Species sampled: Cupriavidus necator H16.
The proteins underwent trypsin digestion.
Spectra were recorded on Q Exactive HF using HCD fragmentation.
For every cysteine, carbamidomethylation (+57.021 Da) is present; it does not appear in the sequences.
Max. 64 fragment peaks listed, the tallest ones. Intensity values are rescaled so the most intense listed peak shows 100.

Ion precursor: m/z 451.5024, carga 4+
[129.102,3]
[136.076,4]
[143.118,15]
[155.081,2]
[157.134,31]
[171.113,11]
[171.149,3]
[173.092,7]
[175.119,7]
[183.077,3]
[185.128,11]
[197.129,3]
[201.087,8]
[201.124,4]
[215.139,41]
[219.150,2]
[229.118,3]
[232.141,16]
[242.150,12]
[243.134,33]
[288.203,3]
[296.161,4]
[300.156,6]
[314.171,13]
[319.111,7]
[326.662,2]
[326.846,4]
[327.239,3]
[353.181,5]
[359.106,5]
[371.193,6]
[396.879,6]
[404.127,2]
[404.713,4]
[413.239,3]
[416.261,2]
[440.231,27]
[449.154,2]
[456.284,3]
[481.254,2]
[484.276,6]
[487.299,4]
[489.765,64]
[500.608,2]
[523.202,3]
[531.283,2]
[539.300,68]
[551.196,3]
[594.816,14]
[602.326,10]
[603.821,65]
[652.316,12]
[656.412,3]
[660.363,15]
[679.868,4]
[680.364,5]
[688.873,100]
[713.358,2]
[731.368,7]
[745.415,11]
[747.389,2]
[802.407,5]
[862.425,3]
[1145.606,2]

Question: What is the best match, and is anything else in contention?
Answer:
- LEALGLEVVARPGHEGR (99%)

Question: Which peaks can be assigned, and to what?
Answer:
ion	m/z
int(LG-CO)	143.118
int(PG)	155.081
int(AL-CO)	157.134
int(LG)	171.113
int(EA-CO)	173.092
y1	175.119
int(EA-H2O)	183.077
int(AL)	185.128
int(EA)	201.087
int(EV-CO)	201.124
a2	215.139
int(EV)	229.118
y2	232.141
int(ALG)	242.150
b2	243.134
b3-H2O	296.161
int(GLE)	300.156
b3	314.171
y6++	326.662
y9+++	326.846
int(EALG)	371.193
y7++	404.713
int(LGLE)	413.239
y8++	440.231
a5	456.284
y9-NH3++	481.254
b5	484.276
y9++	489.765
y10++	539.300
y11-H2O++	594.816
y11++	603.821
y6	652.316
y12++	660.363
y13-H2O++	679.868
y13-NH3++	680.364
y13++	688.873
y14++	745.415
y8-NH3	862.425

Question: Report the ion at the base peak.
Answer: The peak at m/z 688.873 comes from y13++, that is, the last 13 residues (GLEVVARPGHEGR), charge 2+.

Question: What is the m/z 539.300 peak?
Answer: The ion at m/z 539.300 is y10++, corresponding to the last 10 residues (VVARPGHEGR), charge 2+.

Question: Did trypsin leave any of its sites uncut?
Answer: Count: 0.